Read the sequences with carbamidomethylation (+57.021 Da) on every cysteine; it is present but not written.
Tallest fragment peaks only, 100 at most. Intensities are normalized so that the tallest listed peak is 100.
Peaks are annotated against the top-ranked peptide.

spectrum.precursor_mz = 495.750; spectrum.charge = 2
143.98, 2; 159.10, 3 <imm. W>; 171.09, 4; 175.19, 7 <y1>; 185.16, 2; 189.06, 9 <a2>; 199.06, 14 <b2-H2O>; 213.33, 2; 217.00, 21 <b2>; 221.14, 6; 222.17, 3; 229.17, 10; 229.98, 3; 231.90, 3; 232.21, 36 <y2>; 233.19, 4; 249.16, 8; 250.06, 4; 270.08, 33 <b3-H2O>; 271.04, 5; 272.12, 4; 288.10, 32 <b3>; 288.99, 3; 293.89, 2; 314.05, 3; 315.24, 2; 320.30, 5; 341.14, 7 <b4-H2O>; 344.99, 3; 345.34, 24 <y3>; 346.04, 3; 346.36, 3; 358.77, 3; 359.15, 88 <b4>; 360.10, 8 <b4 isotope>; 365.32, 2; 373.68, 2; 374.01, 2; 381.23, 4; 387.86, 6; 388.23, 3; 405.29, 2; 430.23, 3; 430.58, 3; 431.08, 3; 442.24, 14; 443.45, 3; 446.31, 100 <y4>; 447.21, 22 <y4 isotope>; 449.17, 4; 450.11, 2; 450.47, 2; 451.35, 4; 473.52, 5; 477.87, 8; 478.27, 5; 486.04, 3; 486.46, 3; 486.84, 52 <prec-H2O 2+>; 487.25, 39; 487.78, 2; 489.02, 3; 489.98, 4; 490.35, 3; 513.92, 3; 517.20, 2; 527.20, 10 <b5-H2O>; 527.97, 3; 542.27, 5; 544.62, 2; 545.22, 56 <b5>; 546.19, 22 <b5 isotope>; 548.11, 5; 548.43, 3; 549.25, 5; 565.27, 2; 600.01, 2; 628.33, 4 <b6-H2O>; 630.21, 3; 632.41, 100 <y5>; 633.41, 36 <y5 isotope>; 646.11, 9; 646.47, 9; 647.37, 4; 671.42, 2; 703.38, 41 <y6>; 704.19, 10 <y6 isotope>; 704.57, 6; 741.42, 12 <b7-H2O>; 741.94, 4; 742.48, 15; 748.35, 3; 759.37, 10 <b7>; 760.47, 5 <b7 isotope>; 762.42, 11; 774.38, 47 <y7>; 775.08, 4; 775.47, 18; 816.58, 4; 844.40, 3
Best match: DTAAWTIGR
Estimated confidence: 0.99
Modifications: none; Calculated mass: 989.4930 Da; Protein match: Importin N-terminal domain-containing protein (AB1Y20_006928, A0AB34IZT8); Position in protein: 431-439; Residues whose order the peaks leave open: D1-T2

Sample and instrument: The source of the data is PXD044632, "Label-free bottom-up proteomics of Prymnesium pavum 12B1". organism=Prymnesium parvum. Conditions of this sample: strain: 12B1; material: lyophilized cell pellet; extract: tryptic peptides (urea/SDS lysate). The proteins were cleaved with trypsin. The mass spectrometer used was Orbitrap Fusion, with CID as the fragmentation method. MS2 resolution: low (0.5 m/z tolerance).